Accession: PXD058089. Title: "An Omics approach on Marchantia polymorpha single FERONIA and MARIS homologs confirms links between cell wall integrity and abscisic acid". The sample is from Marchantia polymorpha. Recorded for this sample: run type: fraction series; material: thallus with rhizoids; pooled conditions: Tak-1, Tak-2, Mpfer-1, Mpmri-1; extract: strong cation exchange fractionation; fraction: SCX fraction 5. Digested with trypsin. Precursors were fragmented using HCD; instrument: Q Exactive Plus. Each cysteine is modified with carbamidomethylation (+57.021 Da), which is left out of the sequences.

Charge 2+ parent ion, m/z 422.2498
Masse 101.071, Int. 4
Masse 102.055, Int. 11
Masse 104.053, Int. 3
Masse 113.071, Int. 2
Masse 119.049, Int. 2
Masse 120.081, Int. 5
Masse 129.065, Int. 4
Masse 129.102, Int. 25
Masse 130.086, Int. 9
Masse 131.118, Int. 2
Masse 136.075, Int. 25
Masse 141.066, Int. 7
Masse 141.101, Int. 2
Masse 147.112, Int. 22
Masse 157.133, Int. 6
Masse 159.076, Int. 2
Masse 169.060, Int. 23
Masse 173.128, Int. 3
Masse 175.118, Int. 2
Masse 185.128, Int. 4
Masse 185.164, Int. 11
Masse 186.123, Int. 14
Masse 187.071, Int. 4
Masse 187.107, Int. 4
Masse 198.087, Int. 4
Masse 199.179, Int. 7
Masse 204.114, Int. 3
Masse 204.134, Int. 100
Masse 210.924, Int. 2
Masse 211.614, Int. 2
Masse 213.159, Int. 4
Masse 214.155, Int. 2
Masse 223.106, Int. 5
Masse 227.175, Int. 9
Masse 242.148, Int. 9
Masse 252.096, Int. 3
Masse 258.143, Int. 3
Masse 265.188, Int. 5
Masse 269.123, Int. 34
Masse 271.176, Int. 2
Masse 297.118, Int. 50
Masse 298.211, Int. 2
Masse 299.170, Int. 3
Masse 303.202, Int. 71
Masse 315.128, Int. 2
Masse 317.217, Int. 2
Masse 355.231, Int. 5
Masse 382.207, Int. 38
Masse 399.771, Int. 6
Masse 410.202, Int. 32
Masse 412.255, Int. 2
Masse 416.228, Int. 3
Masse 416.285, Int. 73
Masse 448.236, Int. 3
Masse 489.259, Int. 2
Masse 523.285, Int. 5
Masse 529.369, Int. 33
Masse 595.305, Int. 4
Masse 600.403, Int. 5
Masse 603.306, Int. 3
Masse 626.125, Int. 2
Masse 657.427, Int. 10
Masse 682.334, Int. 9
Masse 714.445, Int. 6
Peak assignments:
* 147.112 = y1 +K
* 204.134 = y2 +G
* 303.202 = y3 +V
* 416.285 = y4 +I
* 529.369 = y5 +I
* 265.188 = y5++
* 600.403 = y6 +A
* 657.427 = y7 +G
* 714.445 = y8 +G
* 187.071 = b2 +EG
* 315.128 = b4 +GA
* 129.102 = y1-H2O
* 130.086 = y1-NH3
* 186.123 = y2-H2O
* 187.107 = y2-NH3
* 169.060 = b2-H2O
* 297.118 = b4-H2O
* 410.202 = b5-H2O
* 523.285 = b6-H2O
* 102.055 = a1
* 159.076 = a2
* 101.071 = internal GA-CO
* 129.065 = internal GA
* 157.133 = internal AI-CO
* 185.128 = internal AI
* 185.164 = internal IV-CO
* 199.179 = internal II-CO
* 213.159 = internal IV
* 227.175 = internal II
* 242.148 = internal GAI
* 298.211 = internal AII
* 299.170 = internal GGAI
* 355.231 = internal GAII
Best hit: EGGAIIVGK 0.99
Modified residues: none | Formula: C37H66N10O12 | Calculated mass: 842.4862 Da | Error: -1.3 ppm | Cleavages seen: 8 of 8 | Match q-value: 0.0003 | Protein: Glutamyl-tRNA(Gln) amidotransferase subunit A, chloroplastic/mitochondrial (GATA, A0A176WIP2) | Position in protein: 165-173 | Taxon: Marchantia polymorpha | Observed mass: 842.485 Da | Stretches of unproven order: none